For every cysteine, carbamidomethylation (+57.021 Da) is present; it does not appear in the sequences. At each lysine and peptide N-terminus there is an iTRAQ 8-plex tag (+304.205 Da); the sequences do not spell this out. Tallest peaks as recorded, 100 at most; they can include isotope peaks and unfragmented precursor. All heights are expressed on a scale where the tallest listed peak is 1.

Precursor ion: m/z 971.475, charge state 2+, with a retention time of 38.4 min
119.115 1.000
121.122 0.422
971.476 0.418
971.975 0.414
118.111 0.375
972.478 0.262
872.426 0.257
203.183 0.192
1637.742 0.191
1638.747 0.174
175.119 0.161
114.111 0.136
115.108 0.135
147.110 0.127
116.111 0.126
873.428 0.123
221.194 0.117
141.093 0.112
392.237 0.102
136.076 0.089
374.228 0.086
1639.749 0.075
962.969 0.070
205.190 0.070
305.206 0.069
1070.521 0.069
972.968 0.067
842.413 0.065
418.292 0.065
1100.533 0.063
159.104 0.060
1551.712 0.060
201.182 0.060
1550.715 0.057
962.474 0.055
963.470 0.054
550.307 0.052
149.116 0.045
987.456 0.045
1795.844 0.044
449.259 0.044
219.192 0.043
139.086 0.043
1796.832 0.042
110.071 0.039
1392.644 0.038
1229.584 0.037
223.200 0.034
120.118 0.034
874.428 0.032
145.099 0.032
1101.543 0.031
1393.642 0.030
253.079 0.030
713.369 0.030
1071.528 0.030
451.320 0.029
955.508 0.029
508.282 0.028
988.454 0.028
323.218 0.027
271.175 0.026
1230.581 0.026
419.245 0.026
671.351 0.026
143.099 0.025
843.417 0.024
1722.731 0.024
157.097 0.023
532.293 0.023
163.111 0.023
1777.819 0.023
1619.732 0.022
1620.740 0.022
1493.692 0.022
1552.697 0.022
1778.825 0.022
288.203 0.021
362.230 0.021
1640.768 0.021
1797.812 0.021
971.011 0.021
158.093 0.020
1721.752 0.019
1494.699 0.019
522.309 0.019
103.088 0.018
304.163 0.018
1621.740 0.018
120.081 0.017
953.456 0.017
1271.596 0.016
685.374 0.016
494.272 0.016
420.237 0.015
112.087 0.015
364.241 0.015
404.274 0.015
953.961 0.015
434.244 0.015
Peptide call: SGTYELDSNYGYIR
Match confidence: almost certain
Elemental formula: C79[13C]7H128N21[15N]O29; Intensity explained: 75%; Backbone bonds with an ion: 11 of 13; Source protein: Putative cubilin-like (C7M84_017099, A0A3R7PZX7); Neutral mass: 1940.935 Da; Cleavage: one end was not made by the enzyme; Residues whose order the peaks leave open: S8-N9, G11-Y12
Annotated peaks: y1 +R = 175.119, y2 +I = 288.203, y4 +GY = 508.282, y5 +Y = 671.351, y7 +SN = 872.426, y8 +D = 987.456, y9 +L = 1100.533, y10 +E = 1229.584, y11 +Y = 1392.644, y12 +T = 1493.692, y13 +G = 1550.715, b1 +S = 392.237, b2 +G = 449.259, b3 +T = 550.307, b4 +Y = 713.369, b5 +E = 842.413, b6 +L = 955.508, b7 +D = 1070.521, b9 +SN = 1271.596, y1-NH3 = 158.093, y2-NH3 = 271.175, y3-NH3 = 434.244, b3-H2O = 532.293, b12-NH3 = 1637.742, a3 = 522.309, prec-H2O²⁺ = 962.474, prec²⁺ = 971.476, Imm-R-NH3 = 112.087, Imm-Y = 136.076, reporter ion = 114.111, reporter ion = 115.108, reporter ion = 116.111, reporter ion = 118.111, reporter ion = 119.115, reporter ion = 120.118, reporter ion = 121.122, b5 iso1 = 843.417, y7 iso1 = 873.428, y7 iso2 = 874.428, prec-H2O²⁺ iso1 = 962.969, prec-H2O²⁺ iso2 = 963.470, prec²⁺ iso1 = 971.975, prec²⁺ iso2 = 972.478, y8 iso1 = 988.454, b7 iso1 = 1071.528, y9 iso1 = 1101.543, y10 iso1 = 1230.581, y11 iso1 = 1393.642, y12 iso1 = 1494.699, y13 iso1 = 1551.712, b12-NH3 iso1 = 1638.747, b12-NH3 iso2 = 1639.749

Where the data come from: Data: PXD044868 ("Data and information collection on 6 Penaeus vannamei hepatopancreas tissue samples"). The sample originates from Penaeus vannamei. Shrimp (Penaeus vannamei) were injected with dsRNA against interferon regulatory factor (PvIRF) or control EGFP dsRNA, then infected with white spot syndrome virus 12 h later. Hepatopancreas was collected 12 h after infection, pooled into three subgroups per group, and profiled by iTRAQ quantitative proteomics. Sample conditions: material: hepatopancreas; treatment: white spot syndrome virus infection; time: 12 h post infection. Protease: trypsin. The mass spectrometer used for acquisition was Q Exactive HF.